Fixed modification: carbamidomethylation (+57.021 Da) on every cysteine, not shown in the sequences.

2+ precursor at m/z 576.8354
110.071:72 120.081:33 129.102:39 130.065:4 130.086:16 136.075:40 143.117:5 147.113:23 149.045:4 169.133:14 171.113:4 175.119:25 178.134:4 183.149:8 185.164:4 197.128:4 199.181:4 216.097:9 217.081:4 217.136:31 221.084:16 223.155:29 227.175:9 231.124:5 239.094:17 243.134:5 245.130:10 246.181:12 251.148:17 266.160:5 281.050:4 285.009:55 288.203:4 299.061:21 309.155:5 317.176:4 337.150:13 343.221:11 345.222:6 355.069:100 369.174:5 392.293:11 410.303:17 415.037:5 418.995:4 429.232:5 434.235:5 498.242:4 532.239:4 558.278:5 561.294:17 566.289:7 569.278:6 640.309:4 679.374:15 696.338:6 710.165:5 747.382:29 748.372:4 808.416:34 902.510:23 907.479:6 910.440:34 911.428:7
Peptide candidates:
- HIDSLLEVVK (0.99)
Mods: none; Elemental formula: C52H89N13O16; Mass error: +1.1 ppm; Explained intensity: 31%; From protein: Malic enzyme (LOC411813, A0A7M7R5R9); Location: 436-445; Organism: Apis mellifera; Precursor neutral mass: 1151.656 Da
Peak annotations: 110.071 -> immonium H, 129.102 -> y1-H2O+, 130.086 -> y1-NH3+, 147.113 -> y1+, 223.155 -> a2+, 246.181 -> y2+, 251.148 -> b2+, 429.232 -> internal-IDSL, 566.289 -> b5+, 679.374 -> b6+, 808.416 -> b7+, 902.510 -> y8+, 907.479 -> b8+

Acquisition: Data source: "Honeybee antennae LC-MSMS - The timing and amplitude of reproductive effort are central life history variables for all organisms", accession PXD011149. Sample origin: Apis mellifera. The protease here was trypsin. Acquisition instrument: Q Exactive.